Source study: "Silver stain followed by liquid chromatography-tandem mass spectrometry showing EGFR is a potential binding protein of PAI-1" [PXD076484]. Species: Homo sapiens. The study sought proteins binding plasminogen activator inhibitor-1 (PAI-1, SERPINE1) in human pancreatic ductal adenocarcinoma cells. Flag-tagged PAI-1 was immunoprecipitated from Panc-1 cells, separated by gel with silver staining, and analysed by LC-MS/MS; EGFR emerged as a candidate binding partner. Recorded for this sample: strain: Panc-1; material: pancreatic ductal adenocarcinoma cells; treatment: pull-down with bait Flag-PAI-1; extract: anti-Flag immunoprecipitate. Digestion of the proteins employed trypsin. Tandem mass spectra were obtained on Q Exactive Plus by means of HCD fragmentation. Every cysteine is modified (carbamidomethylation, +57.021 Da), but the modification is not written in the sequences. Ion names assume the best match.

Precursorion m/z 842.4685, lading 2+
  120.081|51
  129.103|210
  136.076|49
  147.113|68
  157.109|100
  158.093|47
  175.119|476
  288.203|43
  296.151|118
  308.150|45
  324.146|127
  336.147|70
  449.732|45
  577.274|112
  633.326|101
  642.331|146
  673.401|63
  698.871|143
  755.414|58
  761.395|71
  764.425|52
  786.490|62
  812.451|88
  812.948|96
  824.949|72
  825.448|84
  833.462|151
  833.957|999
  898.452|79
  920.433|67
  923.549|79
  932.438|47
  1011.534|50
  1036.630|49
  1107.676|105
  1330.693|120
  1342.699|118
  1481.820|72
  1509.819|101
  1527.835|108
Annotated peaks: 175.119 -> y1+; 288.203 -> y2+; 673.401 -> y6+; 786.490 -> y7+; 923.549 -> y8+; 1036.630 -> y9+; 1107.676 -> y10+; 1527.835 -> y13+; 764.425 -> y13++; 577.274 -> b4+; 761.395 -> b6+; 898.452 -> b7+; 449.732 -> b7++; 1011.534 -> b8+; 642.331 -> b11++; 698.871 -> b12++; 1509.819 -> b13+; 755.414 -> b13++; 157.109 -> y1-H2O+; 158.093 -> y1-NH3+; 633.326 -> b11-H2O++; 1481.820 -> a13+; 833.462 -> precursor-H2O++; 833.957 -> precursor-NH3++; 136.076 -> imm. Y
Proposed sequence: RYQEALHLGSQLLR (99%)
Modified residues: none; Calculated mass: 1682.9216 Da; Matched intensity: 71%; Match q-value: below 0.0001; Protein's organism: Homo sapiens; Neutral mass: 1682.922 Da; Residues whose order the peaks leave open: Y2-E4, G9-Q11